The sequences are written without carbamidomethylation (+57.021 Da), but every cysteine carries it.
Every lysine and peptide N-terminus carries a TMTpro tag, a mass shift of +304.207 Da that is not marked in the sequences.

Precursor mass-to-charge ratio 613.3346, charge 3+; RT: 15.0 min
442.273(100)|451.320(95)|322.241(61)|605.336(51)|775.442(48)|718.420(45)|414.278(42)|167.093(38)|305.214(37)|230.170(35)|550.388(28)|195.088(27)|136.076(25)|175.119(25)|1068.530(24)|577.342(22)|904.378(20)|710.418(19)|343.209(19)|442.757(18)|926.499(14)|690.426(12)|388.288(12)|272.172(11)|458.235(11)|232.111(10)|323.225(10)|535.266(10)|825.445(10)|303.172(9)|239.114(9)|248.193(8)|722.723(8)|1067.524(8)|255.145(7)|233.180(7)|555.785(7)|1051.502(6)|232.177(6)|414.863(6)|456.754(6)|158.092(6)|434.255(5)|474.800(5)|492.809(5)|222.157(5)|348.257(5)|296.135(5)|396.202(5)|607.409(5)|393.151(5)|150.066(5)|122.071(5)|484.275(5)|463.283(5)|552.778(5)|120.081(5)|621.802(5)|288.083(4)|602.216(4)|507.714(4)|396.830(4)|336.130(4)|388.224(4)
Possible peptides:
#1 HYLGHTDCVK 99%
Molecular formula: C69[13C]14H130N18[15N]4O22S
Error: +1.0 ppm
Intensity explained: 60%
Taxon: Rattus norvegicus
Observed mass: 1836.982 Da
Order not fixed by the main ion series: none
Fragment assignments: 136.076 (imm(Y)), 167.093 (internal GH-CO), 195.088 (internal GH), 239.114 (internal HT), 296.135 (internal GHT), 303.172 (b2^2), 305.214 (intact tag), 388.224 (b4^2), 414.278 (a1), 442.273 (b1), 451.320 (y1), 456.754 (b5^2), 550.388 (y2), 555.785 (b7-H2O^2), 577.342 (a2), 605.336 (b2), 690.426 (a3), 710.418 (y3), 718.420 (b3), 775.442 (b4), 825.445 (y4), 926.499 (y5)

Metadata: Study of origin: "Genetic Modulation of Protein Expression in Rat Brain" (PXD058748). Organism of origin: Rattus norvegicus. Sample details: material: whole brain. Proteins were digested with trypsin. Instrument and fragmentation method: Orbitrap Fusion, HCD.